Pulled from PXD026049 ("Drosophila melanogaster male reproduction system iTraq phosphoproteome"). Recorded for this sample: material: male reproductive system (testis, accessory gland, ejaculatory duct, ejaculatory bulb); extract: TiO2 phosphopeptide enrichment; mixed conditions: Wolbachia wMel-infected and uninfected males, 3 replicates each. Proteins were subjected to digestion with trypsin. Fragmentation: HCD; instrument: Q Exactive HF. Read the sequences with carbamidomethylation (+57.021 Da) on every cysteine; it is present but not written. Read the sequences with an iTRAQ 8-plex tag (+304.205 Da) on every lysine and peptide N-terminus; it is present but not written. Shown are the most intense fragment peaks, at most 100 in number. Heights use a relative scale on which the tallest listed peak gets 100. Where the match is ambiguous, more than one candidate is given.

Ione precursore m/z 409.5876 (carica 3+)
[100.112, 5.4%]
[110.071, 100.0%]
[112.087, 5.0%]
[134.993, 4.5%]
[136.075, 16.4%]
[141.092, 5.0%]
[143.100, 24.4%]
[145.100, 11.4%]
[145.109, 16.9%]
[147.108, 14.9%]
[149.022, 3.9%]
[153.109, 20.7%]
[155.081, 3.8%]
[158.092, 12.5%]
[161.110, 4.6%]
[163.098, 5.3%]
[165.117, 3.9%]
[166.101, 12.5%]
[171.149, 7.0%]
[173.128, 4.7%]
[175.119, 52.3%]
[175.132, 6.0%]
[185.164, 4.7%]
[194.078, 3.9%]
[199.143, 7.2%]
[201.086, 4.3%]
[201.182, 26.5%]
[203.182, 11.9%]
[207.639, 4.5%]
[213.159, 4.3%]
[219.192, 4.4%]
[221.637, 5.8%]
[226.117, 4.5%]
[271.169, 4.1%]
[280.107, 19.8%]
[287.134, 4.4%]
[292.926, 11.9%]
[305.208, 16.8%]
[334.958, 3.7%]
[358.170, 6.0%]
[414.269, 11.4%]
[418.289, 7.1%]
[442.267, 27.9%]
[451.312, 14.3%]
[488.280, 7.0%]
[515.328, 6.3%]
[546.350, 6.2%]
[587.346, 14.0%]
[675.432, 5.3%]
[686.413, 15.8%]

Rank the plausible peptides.
HVVVIAER, confident

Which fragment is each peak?
y1 175.119, y4 488.280, y5 587.346, y6 686.413, b1 442.267, b1^2 221.637, b2^2 271.169, y1-NH3 158.092, y2-NH3 287.134, y3-NH3 358.170, a1 414.269, internal VV-CO 171.149, internal VI-CO 185.164, internal VV 199.143, internal AE 201.086, internal VI 213.159, H immonium 110.071, R-NH3 immonium 112.087, cleaved tag 305.208

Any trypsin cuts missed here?
Zero.

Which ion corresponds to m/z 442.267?
The peak at m/z 442.267 belongs to b1, i.e. the first residue (H), charge 1+.

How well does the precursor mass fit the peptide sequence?
The calculated m/z equals 409.5889; accordingly, the error equals -3.2 ppm.

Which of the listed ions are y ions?
y1, y4, y5 and y6.